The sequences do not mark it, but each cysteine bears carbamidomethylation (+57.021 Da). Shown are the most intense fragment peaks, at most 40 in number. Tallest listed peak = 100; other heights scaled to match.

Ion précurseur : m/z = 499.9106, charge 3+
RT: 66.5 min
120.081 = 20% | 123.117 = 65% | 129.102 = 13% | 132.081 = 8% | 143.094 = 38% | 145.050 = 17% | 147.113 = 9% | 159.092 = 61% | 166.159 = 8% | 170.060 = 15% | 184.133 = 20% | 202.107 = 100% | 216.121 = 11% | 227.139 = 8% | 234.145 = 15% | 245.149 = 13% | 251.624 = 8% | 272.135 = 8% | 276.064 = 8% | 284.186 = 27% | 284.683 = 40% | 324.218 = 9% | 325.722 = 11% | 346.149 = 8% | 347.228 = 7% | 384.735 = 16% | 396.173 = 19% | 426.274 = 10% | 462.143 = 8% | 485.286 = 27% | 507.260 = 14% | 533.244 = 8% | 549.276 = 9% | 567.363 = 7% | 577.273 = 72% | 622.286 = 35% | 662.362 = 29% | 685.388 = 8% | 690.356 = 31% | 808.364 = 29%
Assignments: {"immonium F": 120.08, "y1-H2O": 129.10, "y1": 147.11, "immonium W": 159.09, "y2": 234.15, "b4-H2O^2": 251.62, "b2": 272.14, "y3": 347.23, "y6-NH3^2": 396.17, "int. WDC": 462.14, "y4": 507.26, "a5": 549.28, "b5": 577.27, "y5": 622.29, "a6": 662.36, "b6": 690.36, "y6": 808.36}
Likeliest peptide: RDFTGLWDCLSK
Certainty: 99%
Modified residues: only the fixed ones; Calculated monoisotopic mass: 1496.7082 Da; Precursor error: +1.2 ppm; Intensity explained: 45%; Bond coverage: 8 of 11; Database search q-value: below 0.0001; Protein match: ADP/ATP translocase (Esi_0211_0009, D7FR66); Location: 152-163; Measured neutral mass: 1496.710 Da; Residues whose order the peaks leave open: R1-D2, F3-G5

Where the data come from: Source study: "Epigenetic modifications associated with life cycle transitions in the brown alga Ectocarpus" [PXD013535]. Origin (species): Ectocarpus siliculosus. Sample conditions: strain: Ec32; material: histones from isolated nuclei; extract: acid-extracted histones, SDS-PAGE gel band, protease digest. Enzymatic digestion was performed using trypsin. Mass spectrometer Q Exactive HF-X, fragmentation HCD.